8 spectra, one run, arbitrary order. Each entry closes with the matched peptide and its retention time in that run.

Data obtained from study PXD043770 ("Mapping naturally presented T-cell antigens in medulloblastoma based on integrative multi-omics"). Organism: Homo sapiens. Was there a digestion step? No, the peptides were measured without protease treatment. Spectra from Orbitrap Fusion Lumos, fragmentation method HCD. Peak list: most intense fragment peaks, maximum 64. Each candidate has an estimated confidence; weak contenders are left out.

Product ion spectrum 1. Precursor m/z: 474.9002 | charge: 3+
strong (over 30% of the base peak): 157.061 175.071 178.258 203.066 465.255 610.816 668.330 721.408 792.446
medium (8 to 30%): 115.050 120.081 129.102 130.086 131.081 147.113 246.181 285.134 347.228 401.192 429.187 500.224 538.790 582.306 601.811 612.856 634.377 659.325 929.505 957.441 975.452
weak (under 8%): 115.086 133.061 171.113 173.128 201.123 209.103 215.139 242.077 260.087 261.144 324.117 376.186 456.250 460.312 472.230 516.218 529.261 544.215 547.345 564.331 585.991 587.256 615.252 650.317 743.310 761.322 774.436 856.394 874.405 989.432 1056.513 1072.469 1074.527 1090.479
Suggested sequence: SDGSFHASSSLTVK (prob. 0.99)
Marked peaks: 147.113 [y1+], 246.181 [y2+], 347.228 [y3+], 460.312 [y4+], 547.345 [y5+], 634.377 [y6+], 721.408 [y7+], 792.446 [y8+], 929.505 [y9+], 465.255 [y9++], 538.790 [y10++], 582.306 [y11++], 610.816 [y12++], 668.330 [y13++], 203.066 [b2+], 260.087 [b3+], 129.102 [y1-H2O+], 130.086 [y1-NH3+], 774.436 [y8-H2O+], 456.250 [y9-H2O++], 601.811 [y12-H2O++], 659.325 [y13-H2O++], 242.077 [b3-H2O+], 175.071 [a2+], 173.128 [internal SL-CO], 201.123 [internal SL], 209.103 [internal HA], 215.139 [internal LT], 285.134 [internal FH], 429.187 [internal GSFH], 120.081 [immonium F]
Retention time: 33.0 min

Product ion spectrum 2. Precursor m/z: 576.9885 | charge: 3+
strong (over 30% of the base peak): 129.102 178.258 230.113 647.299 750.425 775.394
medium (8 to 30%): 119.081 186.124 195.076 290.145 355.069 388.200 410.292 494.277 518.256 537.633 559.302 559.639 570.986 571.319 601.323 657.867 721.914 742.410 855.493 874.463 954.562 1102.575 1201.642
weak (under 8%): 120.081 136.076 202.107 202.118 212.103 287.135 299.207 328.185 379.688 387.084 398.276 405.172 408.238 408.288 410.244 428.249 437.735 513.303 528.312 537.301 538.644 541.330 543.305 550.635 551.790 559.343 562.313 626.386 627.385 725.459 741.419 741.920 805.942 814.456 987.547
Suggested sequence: TQGKIVDLVKELDRD (prob. 0.99)
Marked peaks: 290.145 [y2+], 405.172 [y3+], 518.256 [y4+], 647.299 [y5+], 775.394 [y6+], 388.200 [y6++], 874.463 [y7+], 437.735 [y7++], 987.547 [y8+], 494.277 [y8++], 1102.575 [y9+], 551.790 [y9++], 1201.642 [y10+], 601.323 [y10++], 657.867 [y11++], 721.914 [y12++], 750.425 [y13++], 814.456 [y14++], 543.305 [y14+++], 230.113 [b2+], 287.135 [b3+], 528.312 [b5+], 627.385 [b6+], 742.410 [b7+], 855.493 [b8+], 428.249 [b8++], 954.562 [b9+], 379.688 [y6-NH3++], 741.419 [y13-H2O++], 805.942 [y14-NH3++], 212.103 [b2-H2O+], 202.118 [a2+], 570.986 [precursor-H2O+++], 186.124 [internal GK], 299.207 [internal GKI], 328.185 [internal IVD], 398.276 [internal GKIV], 571.319 [precursor-H2O+++ 13C], 741.920 [y13-H2O++ 13C]
Retention time: 56.5 min

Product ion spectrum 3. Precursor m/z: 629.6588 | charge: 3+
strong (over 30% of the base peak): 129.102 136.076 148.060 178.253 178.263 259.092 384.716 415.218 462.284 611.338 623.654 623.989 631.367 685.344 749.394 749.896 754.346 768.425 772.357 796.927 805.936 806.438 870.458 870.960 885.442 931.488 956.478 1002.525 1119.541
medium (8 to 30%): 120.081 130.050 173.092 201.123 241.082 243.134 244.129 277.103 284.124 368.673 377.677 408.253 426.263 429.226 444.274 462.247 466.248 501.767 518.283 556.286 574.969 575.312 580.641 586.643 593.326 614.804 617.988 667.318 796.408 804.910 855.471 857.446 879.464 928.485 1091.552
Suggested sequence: EAERAQSIAYHLKIEE (prob. 0.99)
Marked peaks: 148.060 [y1+], 277.103 [y2+], 518.283 [y4+], 631.367 [y5+], 768.425 [y6+], 384.716 [y6++], 931.488 [y7+], 466.248 [y7++], 1002.525 [y8+], 501.767 [y8++], 879.464 [y15++], 586.643 [y15+++], 772.357 [b7+], 885.442 [b8+], 956.478 [b9+], 1119.541 [b10+], 685.344 [b12++], 749.394 [b13++], 805.936 [b14++], 870.458 [b15++], 130.050 [y1-H2O+], 259.092 [y2-H2O+], 667.318 [b6-H2O+], 754.346 [b7-H2O+], 377.677 [b7-H2O++], 796.927 [b14-H2O++], 173.092 [a2+], 857.446 [a8+], 928.485 [a9+], 1091.552 [a10+], 623.654 [precursor-H2O+++], 623.989 [precursor-NH3+++], 201.123 [internal SI], 243.134 [internal IE], 136.076 [immonium Y], 749.896 [b13++ 13C], 806.438 [b14++ 13C], 870.960 [b15++ 13C]
Retention time: 43.9 min

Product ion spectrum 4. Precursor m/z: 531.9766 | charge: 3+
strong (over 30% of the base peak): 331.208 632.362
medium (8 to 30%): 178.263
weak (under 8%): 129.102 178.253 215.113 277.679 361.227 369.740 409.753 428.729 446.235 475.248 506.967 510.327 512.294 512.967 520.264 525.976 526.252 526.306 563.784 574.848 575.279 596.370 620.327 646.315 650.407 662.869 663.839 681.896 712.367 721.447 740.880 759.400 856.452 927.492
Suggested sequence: LRQRLAPLAEDVRG (prob. 0.99)
Marked peaks: 331.208 [y3+], 446.235 [y4+], 575.279 [y5+], 646.315 [y6+], 759.400 [y7+], 856.452 [y8+], 428.729 [y8++], 927.492 [y9+], 662.869 [y12++], 277.679 [b4++], 369.740 [b6++], 510.327 [b9++], 574.848 [b10++], 632.362 [b11++], 681.896 [b12++], 215.113 [y2-NH3+], 650.407 [b5-NH3+], 721.447 [b6-NH3+], 361.227 [b6-NH3++], 409.753 [b7-NH3++], 525.976 [precursor-H2O+++], 526.306 [precursor-NH3+++], 526.252 [internal PLAED]
Retention time: 36.5 min

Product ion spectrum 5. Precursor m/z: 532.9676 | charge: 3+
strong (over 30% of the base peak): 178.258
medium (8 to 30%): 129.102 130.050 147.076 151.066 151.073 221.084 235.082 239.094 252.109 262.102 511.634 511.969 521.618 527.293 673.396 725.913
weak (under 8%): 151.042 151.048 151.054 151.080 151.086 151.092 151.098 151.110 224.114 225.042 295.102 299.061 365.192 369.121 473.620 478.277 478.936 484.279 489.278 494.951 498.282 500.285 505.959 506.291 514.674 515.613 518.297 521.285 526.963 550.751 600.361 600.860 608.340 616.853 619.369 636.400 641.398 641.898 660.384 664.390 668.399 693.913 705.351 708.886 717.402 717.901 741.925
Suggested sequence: NHLLKNM(ox)KKIVDQ (prob. 0.99)
Marked peaks: 147.076 [y1+], 262.102 [y2+], 616.853 [y10++], 673.396 [y11++], 741.925 [y12++], 494.951 [y12+++], 252.109 [b2+], 365.192 [b3+], 478.277 [b4+], 668.399 [b11++], 725.913 [b12++], 130.050 [y1-NH3+], 608.340 [y10-NH3++], 641.398 [y11-CH4SO++], 664.390 [y11-H2O++], 235.082 [b2-NH3+], 717.402 [b12-NH3++], 224.114 [a2+], 511.634 [precursor-CH4SO+++], 526.963 [precursor-H2O+++], 527.293 [precursor-NH3+++], 511.969 [precursor-CH4SO+++ 13C], 641.898 [y11-CH4SO++ 13C], 717.901 [b12-NH3++ 13C]
Retention time: 20.6 min

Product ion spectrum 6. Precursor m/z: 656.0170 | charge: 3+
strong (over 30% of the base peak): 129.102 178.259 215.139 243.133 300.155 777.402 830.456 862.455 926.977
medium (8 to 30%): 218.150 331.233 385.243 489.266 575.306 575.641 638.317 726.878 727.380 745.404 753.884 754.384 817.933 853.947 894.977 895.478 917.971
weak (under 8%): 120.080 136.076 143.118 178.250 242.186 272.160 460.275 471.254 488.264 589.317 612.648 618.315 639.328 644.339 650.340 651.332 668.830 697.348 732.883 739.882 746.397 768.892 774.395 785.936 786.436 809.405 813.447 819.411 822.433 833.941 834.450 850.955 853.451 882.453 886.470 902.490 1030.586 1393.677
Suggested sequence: LEGLTFQM(ox)KKNAEELKA (prob. 0.99)
Marked peaks: 218.150 [y2+], 331.233 [y3+], 460.275 [y4+], 589.317 [y5+], 774.395 [y7+], 902.490 [y8+], 1030.586 [y9+], 726.878 [y12++], 777.402 [y13++], 833.941 [y14++], 862.455 [y15++], 575.306 [y15+++], 926.977 [y16++], 618.315 [y16+++], 243.133 [b2+], 300.155 [b3+], 753.884 [b13++], 644.339 [y11-H2O++], 745.404 [y13-CH4SO++], 768.892 [y13-NH3++], 830.456 [y15-CH4SO++], 853.451 [y15-H2O++], 853.947 [y15-NH3++], 894.977 [y16-CH4SO++], 917.971 [y16-H2O++], 809.405 [b14-H2O++], 215.139 [a2+], 272.160 [a3+], 650.340 [precursor-NH3+++], 242.186 [internal LK], 120.080 [immonium F], 575.641 [y15+++ 13C], 727.380 [y12++ 13C], 754.384 [b13++ 13C], 834.450 [y14++ 13C], 895.478 [y16-CH4SO++ 13C]
Retention time: 42.3 min

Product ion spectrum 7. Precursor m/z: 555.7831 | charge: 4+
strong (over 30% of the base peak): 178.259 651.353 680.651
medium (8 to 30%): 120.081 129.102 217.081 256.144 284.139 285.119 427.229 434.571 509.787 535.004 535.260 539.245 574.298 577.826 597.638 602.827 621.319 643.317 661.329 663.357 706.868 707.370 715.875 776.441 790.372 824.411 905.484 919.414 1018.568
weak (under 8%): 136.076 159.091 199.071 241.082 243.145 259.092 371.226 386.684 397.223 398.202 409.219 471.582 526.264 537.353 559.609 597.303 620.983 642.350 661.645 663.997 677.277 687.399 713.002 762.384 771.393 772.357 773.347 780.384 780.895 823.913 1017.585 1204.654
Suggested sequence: KNPSFSEEPWLEIKHLHE (prob. 0.99)
Marked peaks: 285.119 [y2+], 398.202 [y3+], 535.260 [y4+], 663.357 [y5+], 776.441 [y6+], 905.484 [y7+], 1018.568 [y8+], 509.787 [y8++], 1204.654 [y9+], 602.827 [y9++], 651.353 [y10++], 434.571 [y10+++], 715.875 [y11++], 823.913 [y13++], 243.145 [b2+], 427.229 [b4+], 574.298 [b5+], 661.329 [b6+], 790.372 [b7+], 919.414 [b8+], 642.350 [y10-H2O++], 706.868 [y11-H2O++], 771.393 [y12-H2O++], 409.219 [b4-H2O+], 643.317 [b6-H2O+], 772.357 [b7-H2O+], 773.347 [b7-NH3+], 386.684 [b7-H2O++], 199.071 [internal SE-H2O], 217.081 [internal SE], 241.082 [internal EE-H2O], 256.144 [internal PW-CO], 259.092 [internal EE], 284.139 [internal PW], 371.226 [internal EIK], 397.223 [internal PWL], 526.264 [internal EPWL], 677.277 [internal PSFSEE], 120.081 [immonium F], 159.091 [immonium W], 707.370 [y11-H2O++ 13C], 824.411 [y13++ 13C]
Retention time: 55.7 min

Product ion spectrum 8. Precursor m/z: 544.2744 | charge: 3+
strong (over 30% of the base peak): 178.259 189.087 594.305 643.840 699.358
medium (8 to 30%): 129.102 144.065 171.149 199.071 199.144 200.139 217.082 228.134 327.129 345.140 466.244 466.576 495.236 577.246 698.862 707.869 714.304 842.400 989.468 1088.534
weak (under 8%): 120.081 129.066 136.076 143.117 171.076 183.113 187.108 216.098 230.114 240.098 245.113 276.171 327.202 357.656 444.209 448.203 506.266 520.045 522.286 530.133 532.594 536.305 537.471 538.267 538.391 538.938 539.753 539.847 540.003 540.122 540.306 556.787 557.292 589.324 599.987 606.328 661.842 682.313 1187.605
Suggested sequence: DTQVVVFKHEKEDG (prob. 0.99)
Marked peaks: 448.203 [y4+], 577.246 [y5+], 714.304 [y6+], 357.656 [y6++], 842.400 [y7+], 989.468 [y8+], 495.236 [y8++], 1088.534 [y9+], 1187.605 [y10+], 594.305 [y10++], 643.840 [y11++], 707.869 [y12++], 217.082 [b2+], 345.140 [b3+], 444.209 [b4+], 698.862 [y12-H2O++], 699.358 [y12-NH3++], 199.071 [b2-H2O+], 327.129 [b3-H2O+], 189.087 [a2+], 538.267 [precursor-H2O+++], 171.149 [internal VV-CO], 199.144 [internal VV], 200.139 [internal QV-CO], 228.134 [internal QV], 230.114 [internal TQ], 276.171 [internal FK], 327.202 [internal QVV], 120.081 [immonium F]
Retention time: 29.9 min